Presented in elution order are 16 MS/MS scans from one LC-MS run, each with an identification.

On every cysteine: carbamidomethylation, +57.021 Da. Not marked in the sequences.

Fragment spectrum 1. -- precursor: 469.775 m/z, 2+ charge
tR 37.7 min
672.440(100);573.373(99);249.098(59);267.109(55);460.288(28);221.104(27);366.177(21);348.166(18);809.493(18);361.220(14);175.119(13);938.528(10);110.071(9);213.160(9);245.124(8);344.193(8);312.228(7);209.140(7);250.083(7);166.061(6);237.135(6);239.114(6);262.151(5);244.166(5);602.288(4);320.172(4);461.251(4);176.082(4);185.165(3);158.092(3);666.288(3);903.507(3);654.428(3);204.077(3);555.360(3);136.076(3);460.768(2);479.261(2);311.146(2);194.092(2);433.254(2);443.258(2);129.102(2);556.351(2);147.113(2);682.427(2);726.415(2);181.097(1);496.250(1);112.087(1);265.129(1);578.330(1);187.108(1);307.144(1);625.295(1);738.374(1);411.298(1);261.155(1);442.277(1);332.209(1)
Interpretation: EHVLVVSR
Est. probability: 0.99
Mods: none; Monoisotopic mass: 937.5345 Da
Peak assignments: 110.071 is immonium H; 112.087 is immonium R-NH3; 158.092 is y1-NH3; 175.119 is y1; 185.165 is internal-VL-CO; 187.108 is internal-VS; 209.140 is internal-HV-CO; 213.160 is internal-VL; 237.135 is internal-HV; 239.114 is a2; 245.124 is y2-NH3; 249.098 is b2-H2O; 262.151 is y2; 267.109 is b2; 312.228 is internal-VLV; 344.193 is y3-NH3; 348.166 is b3-H2O; 361.220 is y3; 366.177 is b3; 411.298 is internal-VLVV; 442.277 is y4-H2O; 443.258 is y4-NH3; 460.288 is y4; 460.768 is p-H2O^2; 461.251 is b4-H2O; 479.261 is b4; 555.360 is y5-H2O; 556.351 is y5-NH3; 573.373 is y5; 578.330 is b5; 654.428 is y6-H2O; 672.440 is y6; 809.493 is y7

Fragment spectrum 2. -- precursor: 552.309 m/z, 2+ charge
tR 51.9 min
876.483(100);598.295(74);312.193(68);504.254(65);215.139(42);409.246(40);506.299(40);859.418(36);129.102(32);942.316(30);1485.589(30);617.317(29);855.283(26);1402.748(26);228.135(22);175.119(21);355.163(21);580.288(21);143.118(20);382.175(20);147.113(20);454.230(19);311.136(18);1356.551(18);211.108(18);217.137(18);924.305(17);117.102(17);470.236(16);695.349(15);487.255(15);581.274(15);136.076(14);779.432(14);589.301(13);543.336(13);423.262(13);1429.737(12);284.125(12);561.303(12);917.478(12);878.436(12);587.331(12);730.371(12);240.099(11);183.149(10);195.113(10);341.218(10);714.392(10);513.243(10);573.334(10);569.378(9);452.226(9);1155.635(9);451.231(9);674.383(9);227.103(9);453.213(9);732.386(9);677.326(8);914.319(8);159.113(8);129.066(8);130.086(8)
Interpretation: VQPGEAVYIK
Est. probability: 0.90
Mods: none; Monoisotopic mass: 1102.6023 Da; Protein match: Glucose-6-phosphate 1-dehydrogenase (g.29301, A0A1B6GP68)
Peak assignments: 129.102 is y1-H2O; 130.086 is y1-NH3; 136.076 is immonium Y; 147.113 is y1; 211.108 is b2-NH3; 228.135 is b2; 423.262 is y3; 779.432 is y7; 876.483 is y8

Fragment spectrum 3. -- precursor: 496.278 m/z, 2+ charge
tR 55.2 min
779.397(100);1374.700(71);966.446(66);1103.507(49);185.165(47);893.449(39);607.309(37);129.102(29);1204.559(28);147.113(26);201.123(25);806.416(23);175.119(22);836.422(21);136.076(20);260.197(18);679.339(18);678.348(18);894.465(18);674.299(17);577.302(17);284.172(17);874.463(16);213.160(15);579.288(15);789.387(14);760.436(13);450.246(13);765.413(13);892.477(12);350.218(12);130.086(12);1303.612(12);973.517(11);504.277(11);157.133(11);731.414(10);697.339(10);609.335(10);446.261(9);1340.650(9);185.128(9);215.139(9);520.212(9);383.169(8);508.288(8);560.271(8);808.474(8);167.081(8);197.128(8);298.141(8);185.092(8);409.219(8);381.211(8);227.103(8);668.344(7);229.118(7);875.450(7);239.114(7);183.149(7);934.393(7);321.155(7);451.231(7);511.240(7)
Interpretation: VLTTMGEIK
Est. probability: 0.99
Mods: none; Monoisotopic mass: 990.5420 Da; Protein match: Ubiquitin-like domain-containing protein (g.24419, A0A1B6F3Z3)
Peak assignments: 129.102 is y1-H2O; 130.086 is y1-NH3; 147.113 is y1; 185.165 is a2; 213.160 is b2; 260.197 is y2; 446.261 is y4; 560.271 is y5-NH3; 577.302 is y5; 678.348 is y6; 779.397 is y7; 874.463 is y8-H2O; 875.450 is y8-NH3; 892.477 is y8
Likely interfering peptide: LAVTHCNLEFQR (3+), giving 175.119 is y1; 185.128 is b2; 450.246 is y3; 579.288 is y4; 806.416 is y6; 966.446 is y7; 1103.507 is y8; 1204.559 is y9

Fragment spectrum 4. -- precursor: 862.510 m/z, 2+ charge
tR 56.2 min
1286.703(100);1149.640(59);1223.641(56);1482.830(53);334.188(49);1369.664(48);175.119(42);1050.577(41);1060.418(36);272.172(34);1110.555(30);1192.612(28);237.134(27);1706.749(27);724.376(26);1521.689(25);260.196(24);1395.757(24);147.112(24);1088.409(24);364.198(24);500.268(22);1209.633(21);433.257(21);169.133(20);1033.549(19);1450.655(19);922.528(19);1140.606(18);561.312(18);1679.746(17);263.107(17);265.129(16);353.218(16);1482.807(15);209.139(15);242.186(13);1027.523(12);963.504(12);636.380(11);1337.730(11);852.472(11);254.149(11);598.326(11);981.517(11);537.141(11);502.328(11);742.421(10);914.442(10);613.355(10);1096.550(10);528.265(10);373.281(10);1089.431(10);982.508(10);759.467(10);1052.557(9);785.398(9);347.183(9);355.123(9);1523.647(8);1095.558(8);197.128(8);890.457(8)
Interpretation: LKPVHVQYKEELLK
Est. probability: 0.99
Mods: none; Monoisotopic mass: 1723.0032 Da
Peak assignments: 147.112 is y1; 242.186 is b2; 260.196 is y2; 334.188 is internal-PVH; 373.281 is y3; 433.257 is internal-PVHV; 500.268 is internal-KEEL; 502.328 is y4; 561.312 is internal-PVHVQ; 613.355 is y5-H2O; 724.376 is internal-PVHVQY; 742.421 is y6-NH3; 759.467 is y6; 922.528 is y7; 1033.549 is y8-NH3; 1050.577 is y8; 1149.640 is y9; 1286.703 is y10; 1482.830 is y12

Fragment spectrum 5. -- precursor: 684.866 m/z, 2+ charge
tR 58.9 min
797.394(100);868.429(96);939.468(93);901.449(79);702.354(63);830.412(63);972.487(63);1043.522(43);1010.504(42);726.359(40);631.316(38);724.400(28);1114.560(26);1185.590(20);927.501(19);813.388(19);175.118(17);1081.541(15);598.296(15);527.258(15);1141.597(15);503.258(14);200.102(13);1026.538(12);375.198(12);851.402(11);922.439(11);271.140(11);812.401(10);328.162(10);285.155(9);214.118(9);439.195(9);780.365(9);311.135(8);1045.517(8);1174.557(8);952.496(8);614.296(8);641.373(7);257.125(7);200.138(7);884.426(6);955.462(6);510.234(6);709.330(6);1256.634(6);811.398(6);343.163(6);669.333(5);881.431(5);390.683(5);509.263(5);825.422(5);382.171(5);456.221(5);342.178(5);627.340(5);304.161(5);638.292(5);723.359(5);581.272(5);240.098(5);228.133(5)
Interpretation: NIDVGQTPGVNVR
Est. probability: 0.90
Mods: none; Monoisotopic mass: 1367.7157 Da; Protein match: Lipocalin/cytosolic fatty-acid binding domain-containing protein (g.9094, A0A1B6EX01)
Peak assignments: 175.118 is y1; 200.138 is a2; 228.133 is b2; 343.163 is b3; 641.373 is y6; 724.400 is y7-H2O; 825.422 is b8; 927.501 is y9; 1141.597 is y11

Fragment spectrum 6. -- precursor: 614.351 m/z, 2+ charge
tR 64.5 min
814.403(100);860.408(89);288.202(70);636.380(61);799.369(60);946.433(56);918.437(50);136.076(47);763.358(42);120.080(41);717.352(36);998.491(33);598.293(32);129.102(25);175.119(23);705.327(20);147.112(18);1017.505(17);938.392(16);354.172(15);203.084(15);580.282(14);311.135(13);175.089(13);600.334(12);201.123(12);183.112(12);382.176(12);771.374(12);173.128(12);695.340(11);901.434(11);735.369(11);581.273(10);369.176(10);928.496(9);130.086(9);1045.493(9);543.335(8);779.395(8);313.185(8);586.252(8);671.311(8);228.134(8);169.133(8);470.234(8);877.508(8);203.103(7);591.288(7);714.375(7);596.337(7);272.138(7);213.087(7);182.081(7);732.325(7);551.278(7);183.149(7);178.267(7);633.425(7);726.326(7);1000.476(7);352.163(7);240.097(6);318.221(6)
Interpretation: VTVTINPENIK
Est. probability: 0.90
Mods: none; Monoisotopic mass: 1226.6871 Da; Protein match: Uncharacterized protein (g.42150, A0A1B6ETA3)
Peak assignments: 129.102 is y1-H2O; 130.086 is y1-NH3; 147.112 is y1; 173.128 is a2; 183.112 is b2-H2O; 201.123 is b2; 600.334 is y5; 714.375 is y6

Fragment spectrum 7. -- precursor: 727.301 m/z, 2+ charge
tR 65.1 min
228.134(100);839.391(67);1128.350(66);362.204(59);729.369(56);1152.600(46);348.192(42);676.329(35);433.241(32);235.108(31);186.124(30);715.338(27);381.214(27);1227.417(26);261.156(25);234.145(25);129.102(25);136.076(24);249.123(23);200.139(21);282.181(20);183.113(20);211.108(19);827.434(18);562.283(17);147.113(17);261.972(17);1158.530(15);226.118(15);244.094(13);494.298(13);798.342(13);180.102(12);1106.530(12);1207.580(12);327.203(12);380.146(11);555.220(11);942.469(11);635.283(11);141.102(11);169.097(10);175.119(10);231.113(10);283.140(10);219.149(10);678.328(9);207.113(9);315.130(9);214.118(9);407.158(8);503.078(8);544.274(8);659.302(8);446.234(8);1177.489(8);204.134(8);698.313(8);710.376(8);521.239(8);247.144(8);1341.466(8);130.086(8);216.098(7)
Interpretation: EFTDYYNCVDK
Est. probability: 0.90
Mods: only the fixed ones; Monoisotopic mass: 1452.5867 Da; Protein match: NADH dehydrogenase [ubiquinone] 1 alpha subcomplex subunit 8 (g.12718, A0A1B6FYM2)
Peak assignments: 129.102 is y1-H2O; 130.086 is y1-NH3; 136.076 is immonium Y; 147.113 is y1; 249.123 is a2; 521.239 is y4; 635.283 is y5; 798.342 is y6; 1177.489 is y9

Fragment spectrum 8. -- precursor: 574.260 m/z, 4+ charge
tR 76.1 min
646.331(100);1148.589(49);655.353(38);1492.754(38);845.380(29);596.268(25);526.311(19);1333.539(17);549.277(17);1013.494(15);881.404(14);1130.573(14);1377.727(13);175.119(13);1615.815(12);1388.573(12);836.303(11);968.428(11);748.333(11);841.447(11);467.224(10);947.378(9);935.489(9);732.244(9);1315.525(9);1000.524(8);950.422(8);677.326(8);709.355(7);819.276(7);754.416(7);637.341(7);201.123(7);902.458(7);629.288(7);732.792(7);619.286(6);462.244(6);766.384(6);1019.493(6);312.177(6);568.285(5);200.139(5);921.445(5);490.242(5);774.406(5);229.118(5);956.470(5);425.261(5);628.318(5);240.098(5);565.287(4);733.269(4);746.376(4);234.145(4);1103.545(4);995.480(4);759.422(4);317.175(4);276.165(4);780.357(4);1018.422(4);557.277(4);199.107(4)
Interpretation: RDDDDDSKPTGMMALPSWTR
Est. probability: 0.99
Mods: none; Monoisotopic mass: 2293.0103 Da; Protein match: Uncharacterized protein (g.39666, A0A1B6F727)
Peak assignments: 175.119 is y1; 276.165 is y2; 462.244 is y3; 549.277 is y4; 628.318 is y5-H2O; 646.331 is y5; 732.244 is b6; 732.792 is b13^2; 759.422 is y6; 819.276 is b7; 947.378 is b8; 1315.525 is b12-H2O; 1333.539 is b12

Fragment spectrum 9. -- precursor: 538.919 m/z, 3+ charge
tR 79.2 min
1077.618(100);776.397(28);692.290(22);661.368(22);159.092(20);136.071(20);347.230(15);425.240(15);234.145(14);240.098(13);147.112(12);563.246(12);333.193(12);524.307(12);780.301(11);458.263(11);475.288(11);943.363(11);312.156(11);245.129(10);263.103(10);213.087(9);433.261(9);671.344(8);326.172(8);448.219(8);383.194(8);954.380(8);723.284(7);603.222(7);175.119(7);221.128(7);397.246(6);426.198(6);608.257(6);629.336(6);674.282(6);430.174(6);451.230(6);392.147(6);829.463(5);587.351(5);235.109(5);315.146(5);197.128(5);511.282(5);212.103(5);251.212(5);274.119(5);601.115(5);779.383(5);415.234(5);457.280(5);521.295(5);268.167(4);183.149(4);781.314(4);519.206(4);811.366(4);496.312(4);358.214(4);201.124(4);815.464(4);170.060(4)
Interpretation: GDKFDEFDWQLSK
Est. probability: 0.99
Mods: none; Monoisotopic mass: 1613.7362 Da; Protein match: Serpin domain-containing protein (g.31306, A0A1B6G4L5)
Peak assignments: 147.112 is y1; 159.092 is immonium W; 234.145 is y2; 347.230 is y3; 392.147 is internal-FDE; 430.174 is internal-DWQ; 448.219 is b4; 457.280 is y4-H2O; 458.263 is y4-NH3; 475.288 is y4; 563.246 is b5; 661.368 is y5; 674.282 is b6-H2O; 692.290 is b6; 776.397 is y6; 954.380 is b8

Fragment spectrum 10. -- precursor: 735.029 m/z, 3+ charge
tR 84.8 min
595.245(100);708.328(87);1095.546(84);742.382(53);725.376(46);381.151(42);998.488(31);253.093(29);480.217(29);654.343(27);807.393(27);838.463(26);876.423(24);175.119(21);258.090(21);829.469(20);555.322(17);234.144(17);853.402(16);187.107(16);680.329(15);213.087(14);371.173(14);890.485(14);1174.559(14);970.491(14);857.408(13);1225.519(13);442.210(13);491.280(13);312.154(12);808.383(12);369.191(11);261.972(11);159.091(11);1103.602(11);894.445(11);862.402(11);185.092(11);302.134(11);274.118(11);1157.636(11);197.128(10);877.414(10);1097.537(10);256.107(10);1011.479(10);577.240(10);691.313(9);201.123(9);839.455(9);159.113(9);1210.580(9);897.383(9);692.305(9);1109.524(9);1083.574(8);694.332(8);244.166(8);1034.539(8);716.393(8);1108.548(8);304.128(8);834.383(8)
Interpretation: DHQVDIVSVDPCLAYSAVSK
Est. probability: 0.99
Mods: only the fixed ones; Monoisotopic mass: 2202.0627 Da; Protein match: Transferrin-like domain-containing protein (g.39931, A0A1B6EM23)
Peak assignments: 159.113 is internal-VS-CO; 185.092 is internal-DP-CO; 187.107 is internal-VS; 213.087 is internal-DP; 234.144 is y2; 253.093 is b2; 258.090 is internal-PC; 274.118 is internal-CL; 302.134 is internal-SVD; 312.154 is internal-VDP; 371.173 is internal-PCL; 381.151 is b3; 442.210 is internal-PCLA; 480.217 is b4; 491.280 is y5; 577.240 is b5-H2O; 595.245 is b5; 654.343 is y6; 680.329 is a6; 692.305 is internal-PCLAYS; 708.328 is b6; 725.376 is y7; 807.393 is b7; 838.463 is y8; 876.423 is b8-H2O; 998.488 is y9; 1095.546 is y10; 1210.580 is y11

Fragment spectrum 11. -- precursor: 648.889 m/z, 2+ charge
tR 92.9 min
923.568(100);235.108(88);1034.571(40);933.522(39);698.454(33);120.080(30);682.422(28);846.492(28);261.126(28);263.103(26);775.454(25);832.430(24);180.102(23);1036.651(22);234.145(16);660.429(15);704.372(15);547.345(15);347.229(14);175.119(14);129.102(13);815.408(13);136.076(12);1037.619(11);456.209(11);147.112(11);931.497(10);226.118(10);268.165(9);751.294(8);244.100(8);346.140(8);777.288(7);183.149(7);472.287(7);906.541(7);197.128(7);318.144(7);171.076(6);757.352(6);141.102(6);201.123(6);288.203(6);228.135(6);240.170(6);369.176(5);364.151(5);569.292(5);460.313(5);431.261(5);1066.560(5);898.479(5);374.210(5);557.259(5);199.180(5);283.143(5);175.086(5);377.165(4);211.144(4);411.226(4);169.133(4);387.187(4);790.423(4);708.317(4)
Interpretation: LM[Oxidation]LPQPIISLR
Est. probability: 0.99
Mods: oxidation on M2; Monoisotopic mass: 1295.7635 Da
Peak assignments: 175.119 is y1; 197.128 is b2-CH4SO; 261.126 is b2; 288.203 is y2; 374.210 is b3; 698.454 is y6; 906.541 is y8-NH3; 923.568 is y8; 1036.651 is y9
Likely interfering peptide: DFTSADLSILSK (2+), giving 147.112 is y1; 234.145 is y2; 263.103 is b2; 347.229 is y3; 364.151 is b3; 460.313 is y4; 547.345 is y5; 660.429 is y6; 775.454 is y7; 846.492 is y8; 933.522 is y9; 1034.571 is y10

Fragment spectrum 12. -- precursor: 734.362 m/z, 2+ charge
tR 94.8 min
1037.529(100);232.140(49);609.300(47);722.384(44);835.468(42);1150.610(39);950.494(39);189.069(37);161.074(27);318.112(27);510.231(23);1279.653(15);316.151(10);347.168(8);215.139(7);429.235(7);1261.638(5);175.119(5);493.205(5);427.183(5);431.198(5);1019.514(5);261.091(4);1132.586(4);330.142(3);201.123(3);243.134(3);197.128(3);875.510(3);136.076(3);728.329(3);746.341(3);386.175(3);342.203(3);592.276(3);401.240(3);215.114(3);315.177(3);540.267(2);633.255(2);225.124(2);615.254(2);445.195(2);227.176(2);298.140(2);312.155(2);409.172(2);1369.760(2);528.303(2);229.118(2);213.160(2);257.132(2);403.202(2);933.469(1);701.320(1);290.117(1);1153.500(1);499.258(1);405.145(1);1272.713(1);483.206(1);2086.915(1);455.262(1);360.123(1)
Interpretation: GMELSDLIVYDGR
Est. probability: 0.99
Mods: none; Monoisotopic mass: 1466.7075 Da
Peak assignments: 136.076 is immonium Y; 161.074 is a2; 175.119 is y1; 189.069 is b2; 201.123 is internal-LS; 213.160 is internal-IV; 215.114 is y2-NH3; 215.139 is internal-EL-CO; 225.124 is internal-EL-H2O; 227.176 is internal-LI; 229.118 is internal-DL; 232.140 is y2; 243.134 is internal-EL; 261.091 is internal-ME; 290.117 is a3; 298.140 is internal-LSD-H2O; 316.151 is internal-LSD; 318.112 is b3; 330.142 is y3-NH3; 342.203 is internal-DLI; 347.168 is y3; 403.202 is a4; 429.235 is internal-LSDL; 431.198 is b4; 445.195 is internal-ELSD; 493.205 is y4-NH3; 510.231 is y4; 592.276 is y5-NH3; 609.300 is y5; 633.255 is b6; 722.384 is y6; 728.329 is b7-H2O; 746.341 is b7; 835.468 is y7; 933.469 is y8-NH3; 950.494 is y8; 1019.514 is y9-H2O; 1037.529 is y9; 1150.610 is y10; 1261.638 is y11-H2O; 1279.653 is y11

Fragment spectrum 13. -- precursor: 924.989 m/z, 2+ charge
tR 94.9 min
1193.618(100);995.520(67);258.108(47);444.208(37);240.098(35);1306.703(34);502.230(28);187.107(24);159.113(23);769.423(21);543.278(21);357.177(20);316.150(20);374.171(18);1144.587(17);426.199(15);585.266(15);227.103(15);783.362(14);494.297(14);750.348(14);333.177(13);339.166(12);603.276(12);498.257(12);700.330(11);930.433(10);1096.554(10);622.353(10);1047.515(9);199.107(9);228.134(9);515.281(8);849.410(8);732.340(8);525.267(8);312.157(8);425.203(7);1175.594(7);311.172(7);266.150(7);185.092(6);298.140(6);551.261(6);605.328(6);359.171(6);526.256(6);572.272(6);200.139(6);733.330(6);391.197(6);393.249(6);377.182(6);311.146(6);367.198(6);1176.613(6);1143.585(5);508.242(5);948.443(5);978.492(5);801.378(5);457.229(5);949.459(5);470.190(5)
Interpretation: SVEQVLPTPEFQTFVK
Est. probability: 0.99
Mods: none; Monoisotopic mass: 1847.9669 Da; Protein match: VWFD domain-containing protein (g.16745, A0A1B6F580)
Peak assignments: 159.113 is a2; 187.107 is b2; 199.107 is internal-PT; 200.139 is internal-QV-CO; 227.103 is internal-PE; 228.134 is internal-QV; 240.098 is internal-EQ-H2O; 258.108 is internal-EQ; 298.140 is b3-H2O; 316.150 is b3; 339.166 is internal-VEQ-H2O; 357.177 is internal-VEQ; 359.171 is internal-FQT-H2O; 374.171 is internal-PEF; 377.182 is internal-FQT; 393.249 is y3; 425.203 is internal-PTPE; 426.199 is b4-H2O; 444.208 is b4; 494.297 is y4; 502.230 is internal-PEFQ; 515.281 is a5; 525.267 is b5-H2O; 543.278 is b5; 572.272 is internal-PTPEF; 603.276 is internal-PEFQT; 605.328 is y5-NH3; 622.353 is y5; 700.330 is internal-PTPEFQ; 750.348 is internal-PEFQTF; 769.423 is y6; 978.492 is y8-NH3; 995.520 is y8; 1193.618 is y10; 1306.703 is y11

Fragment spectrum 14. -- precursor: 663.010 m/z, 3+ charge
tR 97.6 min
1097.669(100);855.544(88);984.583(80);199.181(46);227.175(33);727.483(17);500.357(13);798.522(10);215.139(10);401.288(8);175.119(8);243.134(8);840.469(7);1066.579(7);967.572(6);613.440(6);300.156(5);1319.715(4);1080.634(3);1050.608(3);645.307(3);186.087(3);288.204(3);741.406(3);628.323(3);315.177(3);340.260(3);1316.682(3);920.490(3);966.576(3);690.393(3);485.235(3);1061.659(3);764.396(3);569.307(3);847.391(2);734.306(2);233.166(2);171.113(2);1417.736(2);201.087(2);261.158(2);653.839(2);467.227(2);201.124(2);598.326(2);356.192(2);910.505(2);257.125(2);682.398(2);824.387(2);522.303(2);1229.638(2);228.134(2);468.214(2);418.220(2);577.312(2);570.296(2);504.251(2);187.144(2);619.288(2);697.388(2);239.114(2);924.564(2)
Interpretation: NAAEALTSYGVEVIAHDVK
Est. probability: 0.90
Mods: none; Monoisotopic mass: 1986.0058 Da; Protein match: Cytosol aminopeptidase (g.16878, A0A1B6FFC7)
Peak assignments: 186.087 is b2; 239.114 is b3-H2O; 257.125 is b3; 569.307 is y5; 570.296 is b6; 682.398 is y6; 910.505 is y8; 1066.579 is y10; 1229.638 is y11; 1316.682 is y12; 1417.736 is y13

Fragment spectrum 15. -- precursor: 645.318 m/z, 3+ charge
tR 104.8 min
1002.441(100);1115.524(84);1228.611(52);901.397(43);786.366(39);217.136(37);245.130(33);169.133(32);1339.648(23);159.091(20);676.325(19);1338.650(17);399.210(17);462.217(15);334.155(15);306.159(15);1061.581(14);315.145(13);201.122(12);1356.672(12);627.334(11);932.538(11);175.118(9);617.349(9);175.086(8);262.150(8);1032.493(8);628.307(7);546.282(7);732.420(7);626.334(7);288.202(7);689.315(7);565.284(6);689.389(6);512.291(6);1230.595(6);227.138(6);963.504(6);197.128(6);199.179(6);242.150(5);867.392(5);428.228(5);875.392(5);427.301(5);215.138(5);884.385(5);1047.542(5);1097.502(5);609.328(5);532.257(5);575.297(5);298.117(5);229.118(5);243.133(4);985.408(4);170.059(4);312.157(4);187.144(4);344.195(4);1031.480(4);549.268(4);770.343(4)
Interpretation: LMFWQLLTDCNLHSR
Est. probability: 0.99
Mods: only the fixed ones; Monoisotopic mass: 1932.9339 Da; Protein match: Uncharacterized protein (g.27317, A0A1B6H2Y5)
Peak assignments: 159.091 is immonium W; 175.118 is y1; 187.144 is internal-LT-CO; 197.128 is internal-LT-H2O; 215.138 is internal-LT; 217.136 is a2; 242.150 is internal-QL; 245.130 is b2; 262.150 is y2; 306.159 is internal-FW-CO; 315.145 is internal-WQ; 334.155 is internal-FW; 399.210 is y3; 428.228 is internal-WQL; 512.291 is y4; 549.268 is y9-H2O^2; 575.297 is internal-FWQL; 626.334 is y5; 689.315 is b5-NH3; 786.366 is y6; 901.397 is y7; 985.408 is y8-NH3; 1002.441 is y8; 1097.502 is y9-H2O; 1115.524 is y9; 1228.611 is y10; 1338.650 is y11-H2O; 1339.648 is y11-NH3; 1356.672 is y11

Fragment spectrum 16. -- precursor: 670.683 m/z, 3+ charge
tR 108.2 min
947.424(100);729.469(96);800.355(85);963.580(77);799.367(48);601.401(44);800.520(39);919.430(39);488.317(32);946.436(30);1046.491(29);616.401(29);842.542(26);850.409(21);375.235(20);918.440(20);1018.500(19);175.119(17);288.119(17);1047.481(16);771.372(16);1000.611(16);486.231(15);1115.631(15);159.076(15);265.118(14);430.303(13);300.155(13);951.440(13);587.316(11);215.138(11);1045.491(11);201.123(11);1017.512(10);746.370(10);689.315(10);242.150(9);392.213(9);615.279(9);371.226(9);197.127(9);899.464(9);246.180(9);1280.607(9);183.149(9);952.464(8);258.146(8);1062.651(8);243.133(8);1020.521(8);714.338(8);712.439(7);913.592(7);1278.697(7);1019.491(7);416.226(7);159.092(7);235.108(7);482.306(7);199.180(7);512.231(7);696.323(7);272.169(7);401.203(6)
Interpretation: SAELETTYDSALQLLTVR
Est. probability: 0.99
Mods: none; Monoisotopic mass: 2009.0317 Da
Peak assignments: 159.076 is b2; 175.119 is y1; 288.119 is b3; 375.235 is y3; 401.203 is b4; 488.317 is y4; 512.231 is b5-H2O; 601.401 is y5; 712.439 is y6-NH3; 714.338 is b7-H2O; 729.469 is y6; 842.542 is y7; 913.592 is y8; 1000.611 is y9; 1115.631 is y10; 1278.697 is y11
Likely interfering peptide: DRVNEGQFVYALSVAIVK (3+), giving 246.180 is y2; 430.303 is y4; 616.401 is y6; 799.367 is b7; 800.520 is y8; 946.436 is b8; 963.580 is y9; 1062.651 is y10

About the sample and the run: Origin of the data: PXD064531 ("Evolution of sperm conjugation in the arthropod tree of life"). Sample conditions: organism: Cuerna striata; material: spermatostyles (pooled from several males); extract: SDS-PAGE gel slice, in-gel tryptic digest; fraction: gel slice 2. Protease: trypsin. Instrument: Orbitrap Fusion Lumos.